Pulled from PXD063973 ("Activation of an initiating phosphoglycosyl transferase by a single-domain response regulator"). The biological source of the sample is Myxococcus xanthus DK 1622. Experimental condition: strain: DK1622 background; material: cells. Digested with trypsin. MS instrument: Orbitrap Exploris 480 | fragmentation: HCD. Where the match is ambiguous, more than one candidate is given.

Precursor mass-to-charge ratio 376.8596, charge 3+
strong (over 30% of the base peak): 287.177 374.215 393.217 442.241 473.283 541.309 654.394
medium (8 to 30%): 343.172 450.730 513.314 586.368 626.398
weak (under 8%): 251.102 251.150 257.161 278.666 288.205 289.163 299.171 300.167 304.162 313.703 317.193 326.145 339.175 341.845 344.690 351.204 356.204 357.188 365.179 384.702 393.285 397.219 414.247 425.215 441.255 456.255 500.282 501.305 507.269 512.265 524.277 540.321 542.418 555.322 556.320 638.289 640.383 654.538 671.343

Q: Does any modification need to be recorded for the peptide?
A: No.

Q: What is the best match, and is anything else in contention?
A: DLDPDLRER
Est. probability: 99%

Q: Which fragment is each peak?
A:
  278.67 y4-NH3^2
  287.18 y4^2
  304.16 y2
  344.69 y5^2
  384.70 y6-NH3^2
  393.22 y6^2
  450.73 y7^2
  507.27 y8^2
  556.32 y4-NH3
  671.34 y5-NH3
Apparently also in the isolation window: ARDVVIVGAAR (3+, m/z 376.23): y3 317.19, b3 343.17, y4 374.22, b4 442.24, y5 473.28, b5 541.31, y6 586.37, b6 654.39